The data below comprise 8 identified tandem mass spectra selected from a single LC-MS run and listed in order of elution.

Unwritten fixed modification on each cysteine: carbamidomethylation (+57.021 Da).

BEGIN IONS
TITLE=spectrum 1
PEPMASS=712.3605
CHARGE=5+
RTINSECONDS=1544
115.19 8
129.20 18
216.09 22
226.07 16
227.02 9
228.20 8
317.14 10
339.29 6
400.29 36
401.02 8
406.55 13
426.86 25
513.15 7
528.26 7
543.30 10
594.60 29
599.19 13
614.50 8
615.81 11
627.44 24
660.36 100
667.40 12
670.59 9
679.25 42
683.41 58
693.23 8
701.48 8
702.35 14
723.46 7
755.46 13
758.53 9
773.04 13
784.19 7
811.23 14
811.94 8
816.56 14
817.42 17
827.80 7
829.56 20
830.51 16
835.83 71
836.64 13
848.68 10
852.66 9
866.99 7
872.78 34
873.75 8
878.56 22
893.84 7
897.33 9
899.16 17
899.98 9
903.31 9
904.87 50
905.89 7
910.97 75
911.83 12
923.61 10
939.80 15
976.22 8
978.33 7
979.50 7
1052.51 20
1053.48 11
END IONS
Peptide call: SKTPETNAPQGNTQSGDGKDTARPVPAPQVQPQR
Estimated probability: 99%
Peak labels: {"400.29": "y3", "528.26": "y4", "627.44": "y5", "755.46": "y6", "852.66": "y7", "426.86": "y7++", "923.61": "y8", "1052.51": "y20++", "702.35": "y20+++", "835.83": "y24+++", "216.09": "b2", "317.14": "b3", "543.30": "b5", "758.53": "b7", "829.56": "b8", "848.68": "b17-H2O++"}

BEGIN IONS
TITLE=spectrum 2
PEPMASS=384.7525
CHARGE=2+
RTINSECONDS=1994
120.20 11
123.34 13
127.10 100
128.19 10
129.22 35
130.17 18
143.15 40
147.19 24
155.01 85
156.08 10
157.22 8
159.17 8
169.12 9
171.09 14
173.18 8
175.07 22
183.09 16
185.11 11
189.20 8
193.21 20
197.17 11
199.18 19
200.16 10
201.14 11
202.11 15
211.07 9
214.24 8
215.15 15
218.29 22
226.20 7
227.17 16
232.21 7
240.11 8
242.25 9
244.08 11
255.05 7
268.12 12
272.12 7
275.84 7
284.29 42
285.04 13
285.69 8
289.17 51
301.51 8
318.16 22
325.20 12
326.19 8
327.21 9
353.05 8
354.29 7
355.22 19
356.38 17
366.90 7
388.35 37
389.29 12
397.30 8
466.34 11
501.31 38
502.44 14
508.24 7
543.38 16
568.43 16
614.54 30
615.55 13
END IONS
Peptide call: GPLLVAAK
Estimated probability: 99%
Peak labels: {"147.19": "y1", "218.29": "y2", "289.17": "y3", "388.35": "y4", "501.31": "y5", "614.54": "y6", "155.01": "b2", "268.12": "b3", "129.22": "y1-H2O", "272.12": "y3-NH3", "127.10": "a2", "240.11": "a3", "389.29": "y4 iso1", "502.44": "y5 iso1", "615.55": "y6 iso1"}

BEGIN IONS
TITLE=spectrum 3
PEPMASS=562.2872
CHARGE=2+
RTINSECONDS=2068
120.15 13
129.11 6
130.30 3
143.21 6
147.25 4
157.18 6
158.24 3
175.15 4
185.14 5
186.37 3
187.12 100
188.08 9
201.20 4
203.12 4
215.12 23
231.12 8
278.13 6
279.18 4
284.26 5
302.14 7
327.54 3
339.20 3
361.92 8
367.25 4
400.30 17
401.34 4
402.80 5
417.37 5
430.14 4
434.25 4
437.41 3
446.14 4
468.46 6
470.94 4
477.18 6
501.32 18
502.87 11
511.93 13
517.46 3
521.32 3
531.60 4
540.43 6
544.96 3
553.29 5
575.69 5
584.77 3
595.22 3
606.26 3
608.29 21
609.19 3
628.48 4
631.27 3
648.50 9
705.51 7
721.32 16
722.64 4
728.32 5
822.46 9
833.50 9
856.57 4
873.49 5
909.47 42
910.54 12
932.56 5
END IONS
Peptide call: TLSTISNEMK
Estimated probability: 99%
Peak labels: {"147.25": "y1", "278.13": "y2", "521.32": "y4", "608.29": "y5", "721.32": "y6", "822.46": "y7", "909.47": "y8", "511.93": "y9++", "215.12": "b2", "302.14": "b3", "129.11": "y1-H2O", "502.87": "y9-H2O++", "284.26": "b3-H2O", "187.12": "a2", "553.29": "precursor-H2O++", "609.19": "y5 iso1", "910.54": "y8 iso1"}

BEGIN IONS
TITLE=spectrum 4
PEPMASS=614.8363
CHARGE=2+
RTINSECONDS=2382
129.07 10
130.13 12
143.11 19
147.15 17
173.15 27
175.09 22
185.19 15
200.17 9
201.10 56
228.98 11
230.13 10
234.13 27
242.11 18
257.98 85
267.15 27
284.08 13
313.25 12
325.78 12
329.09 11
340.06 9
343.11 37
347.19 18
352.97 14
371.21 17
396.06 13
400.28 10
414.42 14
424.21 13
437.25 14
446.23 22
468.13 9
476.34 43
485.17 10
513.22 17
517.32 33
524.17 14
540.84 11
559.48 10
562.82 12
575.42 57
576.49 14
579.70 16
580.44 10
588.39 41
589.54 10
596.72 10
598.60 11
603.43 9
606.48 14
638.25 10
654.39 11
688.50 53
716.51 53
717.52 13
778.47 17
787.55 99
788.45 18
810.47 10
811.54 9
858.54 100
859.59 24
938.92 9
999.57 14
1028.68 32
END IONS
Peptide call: AEGLAAQAAATVR
Estimated probability: 99%
Peak labels: {"175.09": "y1", "446.23": "y4", "517.32": "y5", "588.39": "y6", "716.51": "y7", "787.55": "y8", "858.54": "y9", "1028.68": "y11", "201.10": "b2", "257.98": "b3", "371.21": "b4", "513.22": "b6", "424.21": "b5-H2O", "173.15": "a2", "589.54": "y6 iso1", "717.52": "y7 iso1", "788.45": "y8 iso1", "859.59": "y9 iso1"}

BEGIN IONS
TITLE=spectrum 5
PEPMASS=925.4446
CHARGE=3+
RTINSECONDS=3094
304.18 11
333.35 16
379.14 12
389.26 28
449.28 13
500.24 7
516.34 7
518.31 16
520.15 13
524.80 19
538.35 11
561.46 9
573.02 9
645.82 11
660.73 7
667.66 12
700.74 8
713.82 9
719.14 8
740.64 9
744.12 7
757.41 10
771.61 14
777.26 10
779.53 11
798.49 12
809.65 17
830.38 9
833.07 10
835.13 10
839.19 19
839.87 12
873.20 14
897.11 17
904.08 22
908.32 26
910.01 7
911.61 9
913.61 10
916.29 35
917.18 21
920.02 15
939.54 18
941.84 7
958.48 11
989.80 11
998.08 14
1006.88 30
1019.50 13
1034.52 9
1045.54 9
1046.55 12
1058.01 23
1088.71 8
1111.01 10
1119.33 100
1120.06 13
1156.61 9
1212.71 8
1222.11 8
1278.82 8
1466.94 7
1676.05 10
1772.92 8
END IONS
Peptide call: SATFMPKPVYGDNGSGMHVHQSIWK
Estimated probability: 90%
Peak labels: {"333.35": "y2", "449.28": "y7++", "1034.52": "y8", "908.32": "y16++", "1006.88": "y18++", "1119.33": "y20++", "839.19": "y22+++", "873.20": "y23+++", "538.35": "b5", "939.54": "b18++", "516.34": "y4-NH3", "389.26": "b4-H2O", "520.15": "b5-H2O", "1212.71": "b23-H2O++", "777.26": "b15++ or b22+++", "798.49": "y6 or y14++"}

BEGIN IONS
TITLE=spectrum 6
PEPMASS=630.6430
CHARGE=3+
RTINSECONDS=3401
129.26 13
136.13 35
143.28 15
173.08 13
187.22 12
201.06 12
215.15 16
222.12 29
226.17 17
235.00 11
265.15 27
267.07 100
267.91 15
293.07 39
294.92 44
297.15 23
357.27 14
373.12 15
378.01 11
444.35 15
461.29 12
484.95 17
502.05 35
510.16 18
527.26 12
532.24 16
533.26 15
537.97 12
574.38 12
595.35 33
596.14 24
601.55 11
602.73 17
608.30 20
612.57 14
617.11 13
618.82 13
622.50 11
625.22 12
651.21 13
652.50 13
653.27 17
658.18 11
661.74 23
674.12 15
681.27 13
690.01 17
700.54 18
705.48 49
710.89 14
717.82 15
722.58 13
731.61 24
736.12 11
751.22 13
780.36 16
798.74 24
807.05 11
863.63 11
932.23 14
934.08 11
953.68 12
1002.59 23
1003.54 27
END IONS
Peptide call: MYYEAETPSLPHNPLK
Estimated probability: 90%
Peak labels: {"357.27": "y3", "608.30": "y5", "705.48": "y6", "1002.59": "y9", "502.05": "y9++", "617.11": "y11++", "652.50": "y12++", "798.74": "y14++", "294.92": "b2", "658.18": "b5", "267.07": "a2", "136.13": "immonium Y"}

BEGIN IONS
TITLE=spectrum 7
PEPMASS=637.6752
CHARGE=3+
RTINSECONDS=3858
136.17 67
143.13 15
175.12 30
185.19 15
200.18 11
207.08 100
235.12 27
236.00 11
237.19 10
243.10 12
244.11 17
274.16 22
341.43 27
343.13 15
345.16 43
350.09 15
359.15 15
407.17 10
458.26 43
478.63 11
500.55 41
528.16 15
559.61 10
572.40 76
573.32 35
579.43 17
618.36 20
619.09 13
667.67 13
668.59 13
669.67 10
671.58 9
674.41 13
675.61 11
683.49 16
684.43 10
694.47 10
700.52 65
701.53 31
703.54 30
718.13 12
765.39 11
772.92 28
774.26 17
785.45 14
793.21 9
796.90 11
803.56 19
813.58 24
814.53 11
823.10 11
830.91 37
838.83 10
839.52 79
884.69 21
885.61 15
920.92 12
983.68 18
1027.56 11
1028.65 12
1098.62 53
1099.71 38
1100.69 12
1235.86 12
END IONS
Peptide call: AYDQVVHDVALQNLAVR
Estimated probability: 99%
Peak labels: {"175.12": "y1", "274.16": "y2", "345.16": "y3", "458.26": "y4", "572.40": "y5", "700.52": "y6", "813.58": "y7", "884.69": "y8", "983.68": "y9", "1235.86": "y11", "618.36": "y11++", "920.92": "y16++", "235.12": "b2", "350.09": "b3", "1027.56": "b9", "683.49": "y6-NH3", "207.08": "a2", "785.45": "a7", "1098.62": "y10 or b10", "136.17": "immonium Y", "573.32": "y5 iso1", "701.53": "y6 iso1", "814.53": "y7 iso1", "885.61": "y8 iso1"}

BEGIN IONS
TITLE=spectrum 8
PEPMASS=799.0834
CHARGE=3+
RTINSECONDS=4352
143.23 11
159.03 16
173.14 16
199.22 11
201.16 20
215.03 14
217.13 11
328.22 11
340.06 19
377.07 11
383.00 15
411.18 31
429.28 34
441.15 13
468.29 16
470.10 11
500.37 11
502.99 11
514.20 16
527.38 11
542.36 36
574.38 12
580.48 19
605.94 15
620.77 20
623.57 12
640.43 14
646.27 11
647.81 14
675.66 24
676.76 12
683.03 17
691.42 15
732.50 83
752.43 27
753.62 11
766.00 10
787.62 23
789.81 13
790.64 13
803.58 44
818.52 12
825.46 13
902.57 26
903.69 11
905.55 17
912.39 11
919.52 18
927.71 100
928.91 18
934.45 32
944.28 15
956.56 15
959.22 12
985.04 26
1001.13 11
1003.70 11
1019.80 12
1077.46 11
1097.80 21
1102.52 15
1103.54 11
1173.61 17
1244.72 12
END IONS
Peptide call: ELDAIPSRGPDAAVTVAGTVGGWR
Estimated probability: 99%
Peak labels: {"574.38": "y5", "732.50": "y7", "803.58": "y8", "902.57": "y9", "1003.70": "y10", "1173.61": "y12", "1244.72": "y13", "927.71": "y19++", "1019.80": "y21++", "1077.46": "y22++", "429.28": "b4", "542.36": "b5", "411.18": "b4-H2O", "159.03": "immonium W", "903.69": "y9 iso1"}

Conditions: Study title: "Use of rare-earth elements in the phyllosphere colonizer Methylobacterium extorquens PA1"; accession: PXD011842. The sample material stems from Methylorubrum extorquens PA1. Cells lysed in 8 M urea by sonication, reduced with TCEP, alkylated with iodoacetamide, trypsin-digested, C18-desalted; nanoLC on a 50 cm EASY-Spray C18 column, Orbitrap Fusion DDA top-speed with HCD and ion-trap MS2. Sample details: strain: PA1; material: bacterial cells. Proteolysis was carried out with trypsin. The instrument in this experiment was Orbitrap Fusion; ions were fragmented by HCD. Fragment m/z values are accurate only to about 0.5.